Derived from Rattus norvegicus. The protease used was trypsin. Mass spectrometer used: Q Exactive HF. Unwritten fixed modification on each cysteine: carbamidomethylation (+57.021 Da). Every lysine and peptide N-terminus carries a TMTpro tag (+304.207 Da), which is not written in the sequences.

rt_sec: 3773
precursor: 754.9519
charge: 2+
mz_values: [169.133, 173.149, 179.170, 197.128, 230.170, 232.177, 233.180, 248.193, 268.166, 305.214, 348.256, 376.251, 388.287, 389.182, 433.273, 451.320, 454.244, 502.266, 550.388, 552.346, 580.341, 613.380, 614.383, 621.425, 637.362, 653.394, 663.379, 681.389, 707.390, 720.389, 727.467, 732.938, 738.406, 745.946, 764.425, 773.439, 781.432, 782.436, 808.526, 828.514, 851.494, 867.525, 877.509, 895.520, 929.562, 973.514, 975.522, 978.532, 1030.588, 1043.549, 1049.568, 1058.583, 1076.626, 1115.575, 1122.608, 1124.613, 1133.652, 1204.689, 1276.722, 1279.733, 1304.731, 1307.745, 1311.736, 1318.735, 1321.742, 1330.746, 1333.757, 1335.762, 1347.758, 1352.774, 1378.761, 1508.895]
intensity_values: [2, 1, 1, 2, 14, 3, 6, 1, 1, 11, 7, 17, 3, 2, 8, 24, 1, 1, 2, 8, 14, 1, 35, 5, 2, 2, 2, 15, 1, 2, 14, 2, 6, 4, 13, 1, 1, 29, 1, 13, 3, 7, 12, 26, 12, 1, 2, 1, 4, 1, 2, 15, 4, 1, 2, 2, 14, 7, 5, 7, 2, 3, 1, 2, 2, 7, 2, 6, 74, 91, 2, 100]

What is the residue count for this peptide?
Length: 8 residues.

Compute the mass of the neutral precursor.
1507.889 Da = 2 × (m/z − 1.00728).

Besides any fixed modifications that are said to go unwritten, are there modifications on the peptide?
No, there is none to report.

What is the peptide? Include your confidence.
AGFTTIYK 0.99

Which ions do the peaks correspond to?
451.32 y1+, 614.38 y2+, 727.47 y3+, 828.51 y4+, 929.56 y5+, 1076.63 y6+, 1133.65 y7+, 376.25 b1+, 433.27 b2+, 580.34 b3+, 681.39 b4+, 782.44 b5+, 895.52 b6+, 1058.58 b7+, 663.38 b4-H2O+, 764.43 b5-H2O+, 877.51 b6-H2O+, 348.26 a1+, 552.35 a3+, 653.39 a4+, 867.53 a6+, 1030.59 a7+, 745.95 p-H2O++, 1508.90 p+, 305.21 whole tag

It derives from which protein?
Leucine-rich glioma-inactivated protein 1 (Lgi1, Q8K4Y5), residues 354 to 361.

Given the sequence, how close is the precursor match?
Referenced to the computed m/z of 754.9521, the error is -0.2 ppm.